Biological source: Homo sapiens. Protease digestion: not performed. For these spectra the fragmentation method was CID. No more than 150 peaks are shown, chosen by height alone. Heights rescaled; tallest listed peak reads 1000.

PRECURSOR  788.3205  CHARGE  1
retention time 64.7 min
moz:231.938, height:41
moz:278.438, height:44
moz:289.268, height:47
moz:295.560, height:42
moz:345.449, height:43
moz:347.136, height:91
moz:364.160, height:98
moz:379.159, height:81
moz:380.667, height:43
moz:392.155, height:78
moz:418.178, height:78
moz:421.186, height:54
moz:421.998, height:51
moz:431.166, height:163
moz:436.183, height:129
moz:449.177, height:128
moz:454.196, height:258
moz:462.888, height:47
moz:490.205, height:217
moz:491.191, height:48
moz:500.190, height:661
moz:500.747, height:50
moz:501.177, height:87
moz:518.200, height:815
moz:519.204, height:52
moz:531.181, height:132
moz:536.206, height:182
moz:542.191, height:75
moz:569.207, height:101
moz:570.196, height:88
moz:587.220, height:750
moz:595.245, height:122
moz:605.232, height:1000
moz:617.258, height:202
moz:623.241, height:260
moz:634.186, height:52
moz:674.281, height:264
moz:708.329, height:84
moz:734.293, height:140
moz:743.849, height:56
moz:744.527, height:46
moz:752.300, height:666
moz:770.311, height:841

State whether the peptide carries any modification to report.
No modification to report.

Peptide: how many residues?
9 amino acid residues.

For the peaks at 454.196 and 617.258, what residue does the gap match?
The residue matching the gap of 163.062 is tyrosine (Y), residue mass 163.063.

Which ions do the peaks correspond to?
- 364.160: a5
- 379.159: y4-H2O
- 392.155: b5
- 431.166: b6-H2O
- 436.183: y5-H2O
- 449.177: b6
- 454.196: y5
- 518.200: b7-H2O
- 519.204: b7-H2O isotope
- 536.206: b7
- 595.245: a8
- 605.232: b8-H2O
- 617.258: y6
- 623.241: b8
- 674.281: y7
- 770.311: parent-H2O

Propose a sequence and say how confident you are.
GGGYGGSSF, almost certain

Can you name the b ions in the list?
b5, b6, b7 and b8.